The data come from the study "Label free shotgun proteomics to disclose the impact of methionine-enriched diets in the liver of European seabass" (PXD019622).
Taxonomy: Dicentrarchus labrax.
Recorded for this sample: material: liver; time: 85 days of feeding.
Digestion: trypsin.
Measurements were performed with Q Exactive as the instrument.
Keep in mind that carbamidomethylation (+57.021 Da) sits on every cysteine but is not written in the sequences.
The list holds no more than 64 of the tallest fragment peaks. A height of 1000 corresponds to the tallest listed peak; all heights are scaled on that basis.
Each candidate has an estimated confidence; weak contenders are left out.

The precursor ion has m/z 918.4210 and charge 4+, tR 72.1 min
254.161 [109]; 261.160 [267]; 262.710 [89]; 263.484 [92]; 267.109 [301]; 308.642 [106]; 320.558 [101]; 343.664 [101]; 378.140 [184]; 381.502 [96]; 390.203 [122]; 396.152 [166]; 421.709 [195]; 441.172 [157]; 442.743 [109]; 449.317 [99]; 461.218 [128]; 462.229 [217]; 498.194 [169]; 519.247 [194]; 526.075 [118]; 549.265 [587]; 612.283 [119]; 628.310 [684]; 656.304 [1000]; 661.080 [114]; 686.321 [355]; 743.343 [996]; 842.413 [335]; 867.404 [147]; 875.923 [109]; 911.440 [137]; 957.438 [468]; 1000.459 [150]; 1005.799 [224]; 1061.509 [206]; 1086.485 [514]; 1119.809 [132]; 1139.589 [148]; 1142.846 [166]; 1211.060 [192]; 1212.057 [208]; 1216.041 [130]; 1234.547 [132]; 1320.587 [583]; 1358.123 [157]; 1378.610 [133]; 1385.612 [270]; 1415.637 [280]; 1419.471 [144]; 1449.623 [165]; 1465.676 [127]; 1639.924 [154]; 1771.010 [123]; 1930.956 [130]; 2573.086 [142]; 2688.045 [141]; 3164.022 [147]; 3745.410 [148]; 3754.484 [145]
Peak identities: 656.304 -> b5, 743.343 -> y7, 628.310 -> a5, 549.265 -> y5, 1320.587 -> y12, 1086.485 -> y10, 957.438 -> y9, 686.321 -> y6, 842.413 -> y8, 267.109 -> internal EH, 261.160 -> b2, 1005.799 -> y29³⁺, 462.229 -> y4, 421.709 -> y8²⁺, 519.247 -> b4, 1211.060 -> b23-NH3²⁺, 378.140 -> internal EEH-H2O, 396.152 -> internal EEH, 1449.623 -> y13, 441.172 -> internal HSTD, 867.404 -> b8, 911.440 -> b16²⁺, 390.203 -> b3, 875.923 -> b15²⁺, 343.664 -> y6²⁺
Best hit: FLEEHPGGEEVLREQAGGNATESFEDVGHSTDAR (high)
Modifications: none
Formula: C154H232N46O59
Precursor mass error: -0.5 ppm
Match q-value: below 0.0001
Protein match: Cytochrome b5 (cyb5a, A0A8C4NQ54)
Residues: 42-75
Taxon: Dicentrarchus labrax